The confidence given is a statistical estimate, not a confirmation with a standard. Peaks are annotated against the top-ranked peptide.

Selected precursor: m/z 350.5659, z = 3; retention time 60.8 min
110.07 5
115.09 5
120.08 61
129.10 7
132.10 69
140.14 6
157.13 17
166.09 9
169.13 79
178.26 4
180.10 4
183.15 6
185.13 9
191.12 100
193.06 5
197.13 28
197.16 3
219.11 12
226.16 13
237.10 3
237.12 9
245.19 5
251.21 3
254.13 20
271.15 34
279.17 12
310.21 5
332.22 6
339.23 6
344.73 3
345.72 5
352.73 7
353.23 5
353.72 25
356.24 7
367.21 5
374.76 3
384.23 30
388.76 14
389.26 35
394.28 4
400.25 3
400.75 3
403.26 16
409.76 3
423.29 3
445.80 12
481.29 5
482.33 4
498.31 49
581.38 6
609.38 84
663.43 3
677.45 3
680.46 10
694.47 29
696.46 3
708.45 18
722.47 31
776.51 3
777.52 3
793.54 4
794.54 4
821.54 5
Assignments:
132.10	y1 +L
245.19	y2 +L
271.15	b2 +NR
384.23	b3 +L
481.29	b4 +P
609.38	b5 +K
353.72	b6^2 +P
403.26	b7^2 +V
254.13	b2-17
367.21	b3-17
356.24	a3
581.38	a5
310.21	PVL internal
Top candidate: NRLPKPVLL
Confidence: near certain
Mods: none; Chemical formula: C49H88N14O11; Precursor mass error: +0.2 ppm; Share of listed intensity explained: 31%; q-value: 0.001; Order taken from the database: N1-R2

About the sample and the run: Species sampled: Homo sapiens. Sample conditions: clinical group: acute myeloid leukemia; extract: HLA-bound peptides (immunoprecipitation). The peptides under study were measured in the absence of a protease digestion step. Note that fragmentation was by HCD.